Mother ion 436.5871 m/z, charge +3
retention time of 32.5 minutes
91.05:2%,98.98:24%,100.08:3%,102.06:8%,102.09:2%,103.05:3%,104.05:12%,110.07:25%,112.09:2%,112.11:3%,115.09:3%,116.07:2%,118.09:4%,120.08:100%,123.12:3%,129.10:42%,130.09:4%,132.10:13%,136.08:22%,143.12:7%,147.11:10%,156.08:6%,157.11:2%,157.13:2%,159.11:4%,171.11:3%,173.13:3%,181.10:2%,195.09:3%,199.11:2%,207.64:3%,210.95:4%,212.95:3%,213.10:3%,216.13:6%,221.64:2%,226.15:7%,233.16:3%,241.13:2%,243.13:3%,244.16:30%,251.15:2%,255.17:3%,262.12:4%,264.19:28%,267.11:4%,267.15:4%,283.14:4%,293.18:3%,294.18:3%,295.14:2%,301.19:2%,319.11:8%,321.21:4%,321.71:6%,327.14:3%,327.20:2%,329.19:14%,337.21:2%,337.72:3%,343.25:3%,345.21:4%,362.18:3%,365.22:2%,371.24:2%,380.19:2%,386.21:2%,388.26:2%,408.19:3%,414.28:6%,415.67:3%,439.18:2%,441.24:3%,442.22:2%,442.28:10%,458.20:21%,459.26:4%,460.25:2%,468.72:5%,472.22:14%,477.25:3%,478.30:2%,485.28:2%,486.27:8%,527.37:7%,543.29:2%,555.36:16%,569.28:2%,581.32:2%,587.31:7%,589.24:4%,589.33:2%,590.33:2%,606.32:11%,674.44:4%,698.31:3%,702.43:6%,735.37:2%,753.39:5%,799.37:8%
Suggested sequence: ATRILFFNTPK (0.99)
Explained intensity: 44%; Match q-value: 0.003; Protein: 26S proteasome non-ATPase regulatory subunit 8 (PSMD8, P48556); Location: 287-297; Species: Homo sapiens; Precursor neutral mass: 1306.739 Da; Stretches of unproven order: A1-R3
Peak identities: imm R-NH3 112.09 | imm F 120.08 | y1-H2O 129.10 | y1-NH3 130.09 | y1 147.11 | b4 2+ 221.64 | y2-H2O 226.15 | y2 244.16 | y3-H2O 327.20 | b3 329.19 | y3 345.21 | TRI internal 371.24 | a4 414.28 | y4-H2O 441.24 | y4-NH3 442.22 | b4 442.28 | y4 459.26 | a5 527.37 | b5 555.36 | b10 2+ 581.32 | y5 606.32 | a6 674.44 | b6 702.43 | y6-H2O 735.37 | y6 753.39

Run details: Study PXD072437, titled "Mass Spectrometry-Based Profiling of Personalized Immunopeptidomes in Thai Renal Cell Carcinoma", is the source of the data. Source organism: Homo sapiens. Note that the peptides were measured with no protease digestion. These spectra were measured on Q Exactive HF.